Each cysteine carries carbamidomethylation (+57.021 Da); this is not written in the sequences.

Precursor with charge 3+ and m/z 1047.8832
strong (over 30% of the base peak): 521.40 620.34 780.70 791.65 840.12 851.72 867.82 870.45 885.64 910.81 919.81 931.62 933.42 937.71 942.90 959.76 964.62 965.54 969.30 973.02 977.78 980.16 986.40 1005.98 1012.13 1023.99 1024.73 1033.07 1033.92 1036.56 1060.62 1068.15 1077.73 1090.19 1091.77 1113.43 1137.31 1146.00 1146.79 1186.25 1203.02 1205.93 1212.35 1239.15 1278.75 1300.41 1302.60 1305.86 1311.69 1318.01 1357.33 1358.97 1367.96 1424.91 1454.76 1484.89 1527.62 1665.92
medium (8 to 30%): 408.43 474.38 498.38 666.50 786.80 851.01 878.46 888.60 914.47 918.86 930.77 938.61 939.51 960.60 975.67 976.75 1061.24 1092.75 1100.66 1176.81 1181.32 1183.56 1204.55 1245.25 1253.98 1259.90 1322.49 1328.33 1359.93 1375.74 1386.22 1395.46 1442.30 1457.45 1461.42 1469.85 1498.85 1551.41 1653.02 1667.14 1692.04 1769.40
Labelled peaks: y3 at 408.43 | y4 at 521.40 | y7 at 791.65 | y9 at 976.75 | y10 at 1091.77 | y12 at 1305.86 | y18^2 at 969.30 | y19^2 at 1033.07 | y22^2 at 1203.02 | b8 at 851.72 | b11 at 1205.93 | b18^2 at 975.67 | b26^2 at 1367.96 | b27^2 at 1424.91 | y17^2 or y8 at 919.81 | y10+i at 1092.75
Candidate: ANPQILTLLLQVMDDGNLTDGQGNVINFK (0.99)
Mods: none
Monoisotopic mass: 3140.6176 Da
Error: +3.2 ppm
Explained intensity: 22%
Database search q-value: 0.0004

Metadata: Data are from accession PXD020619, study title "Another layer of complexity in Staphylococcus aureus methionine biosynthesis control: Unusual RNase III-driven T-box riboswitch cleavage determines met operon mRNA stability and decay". Derived from Staphylococcus aureus subsp. aureus str. Newman. Cleavage enzyme: trypsin. Ions fragmented via CID. Fragment masses are of low resolution, good to about 0.5 m/z.